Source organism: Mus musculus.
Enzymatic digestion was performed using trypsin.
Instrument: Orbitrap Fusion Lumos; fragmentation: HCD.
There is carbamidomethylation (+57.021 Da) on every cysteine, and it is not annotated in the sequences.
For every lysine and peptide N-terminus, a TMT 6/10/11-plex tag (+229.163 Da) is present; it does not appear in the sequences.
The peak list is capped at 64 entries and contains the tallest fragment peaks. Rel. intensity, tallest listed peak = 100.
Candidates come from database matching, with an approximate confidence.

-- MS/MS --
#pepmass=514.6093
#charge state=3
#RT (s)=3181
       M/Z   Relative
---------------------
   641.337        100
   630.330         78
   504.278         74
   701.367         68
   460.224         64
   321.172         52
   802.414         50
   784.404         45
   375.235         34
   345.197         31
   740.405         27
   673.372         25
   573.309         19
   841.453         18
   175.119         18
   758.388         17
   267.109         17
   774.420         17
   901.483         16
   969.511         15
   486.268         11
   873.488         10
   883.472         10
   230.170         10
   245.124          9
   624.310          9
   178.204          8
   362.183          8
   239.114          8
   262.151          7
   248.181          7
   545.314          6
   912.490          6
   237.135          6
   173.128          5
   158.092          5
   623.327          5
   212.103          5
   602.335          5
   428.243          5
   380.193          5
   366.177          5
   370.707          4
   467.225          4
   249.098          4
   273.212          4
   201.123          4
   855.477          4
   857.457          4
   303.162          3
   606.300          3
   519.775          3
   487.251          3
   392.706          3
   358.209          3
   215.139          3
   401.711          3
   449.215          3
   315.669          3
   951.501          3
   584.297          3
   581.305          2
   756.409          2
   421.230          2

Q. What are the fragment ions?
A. 175.119 y1 +R, 262.151 y2 +S, 375.235 y3 +L, 504.278 y4 +E, 641.337 y5 +H, 321.172 y5(2+), 740.405 y6 +V, 370.707 y6(2+), 841.453 y7 +T, 421.230 y7(2+), 912.490 y8 +A, 969.511 y9 +G, 345.197 b1 +N(+0.98), 460.224 b2 +D, 573.309 b3 +I, 630.330 b4 +G, 701.367 b5 +A, 802.414 b6 +T, 901.483 b7 +V, 519.775 b8(2+) +H, 584.297 b9(2+) +E, 158.092 y1-NH3, 245.124 y2-NH3, 358.209 y3-NH3, 486.268 y4-H2O, 487.251 y4-NH3, 623.327 y5-H2O, 624.310 y5-NH3, 951.501 y9-H2O, 784.404 b6-H2O, 883.472 b7-H2O, 545.314 a3, 602.335 a4, 673.372 a5, 774.420 a6, 873.488 a7, 173.128 TV-CO internal, 201.123 TV internal, 237.135 VH internal, 239.114 HE-CO internal, 249.098 HE-H2O internal, 267.109 HE internal, 362.183 HEL-H2O internal, 366.177 VHE internal, 380.193 HEL internal, 467.225 TVHE internal, 230.170 whole tag

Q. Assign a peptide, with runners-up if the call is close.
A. N(+0.98)DIGATVHELSR
Estimated confidence: 0.99

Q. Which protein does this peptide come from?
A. Phenylalanine-4-hydroxylase (Pah, P16331), residues 100 to 111.

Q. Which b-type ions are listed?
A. b1, b2, b3, b4, b5, b6, b7, b8 and b9.

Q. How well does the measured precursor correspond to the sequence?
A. Error in ppm: +0.8 (calculated m/z 514.6089).